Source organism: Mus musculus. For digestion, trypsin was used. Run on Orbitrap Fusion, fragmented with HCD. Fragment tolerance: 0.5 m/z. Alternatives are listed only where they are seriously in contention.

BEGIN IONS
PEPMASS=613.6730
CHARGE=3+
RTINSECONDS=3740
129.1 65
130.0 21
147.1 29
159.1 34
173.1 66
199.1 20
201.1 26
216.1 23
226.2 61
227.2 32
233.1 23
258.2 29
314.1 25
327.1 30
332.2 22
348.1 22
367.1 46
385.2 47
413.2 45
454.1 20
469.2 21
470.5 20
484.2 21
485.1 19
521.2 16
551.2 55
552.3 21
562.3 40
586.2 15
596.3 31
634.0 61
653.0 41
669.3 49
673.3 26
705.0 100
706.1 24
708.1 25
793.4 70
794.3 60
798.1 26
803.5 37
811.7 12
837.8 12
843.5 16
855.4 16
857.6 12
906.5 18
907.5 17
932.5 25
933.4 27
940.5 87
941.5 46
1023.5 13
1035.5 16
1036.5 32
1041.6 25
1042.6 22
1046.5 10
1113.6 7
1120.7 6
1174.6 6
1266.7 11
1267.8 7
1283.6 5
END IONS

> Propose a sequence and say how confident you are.
EDSVAAPKTPWGINIIK
Confidence in the match: secure

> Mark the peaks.
y1 +K 147.1; y7 843.5; y8 +P 940.5; y9 +T 1041.6; y9^2+ 521.2; y11 +PK 1266.7; y11^2+ 634.0; y12^2+ +A 669.3; y13^2+ +A 705.0; y15^2+ +SV 798.1; y16^2+ +D 855.4; b3 +EDS 332.2; y1-H2O 129.1; y4-H2O 469.2; b3-H2O 314.1; b4-H2O 413.2; b5-H2O 484.2; y13^3+ or y8^2+ 470.5; imm(W) 159.1; y8 isotope 941.5; y11 isotope 1267.8

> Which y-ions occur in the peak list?
y1, y7, y8, y9, y11, y12, y13, y15 and y16.

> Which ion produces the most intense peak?
m/z: 705.0 | Ion: y13^2+ | Description: the last 13 residues (AAPKTPWGINIIK), charge 2+

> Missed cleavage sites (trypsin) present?
1 altogether: after K8.

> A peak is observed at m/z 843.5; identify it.
Ion y7 is the peak at m/z 843.5: the last 7 residues (WGINIIK), charge 1+.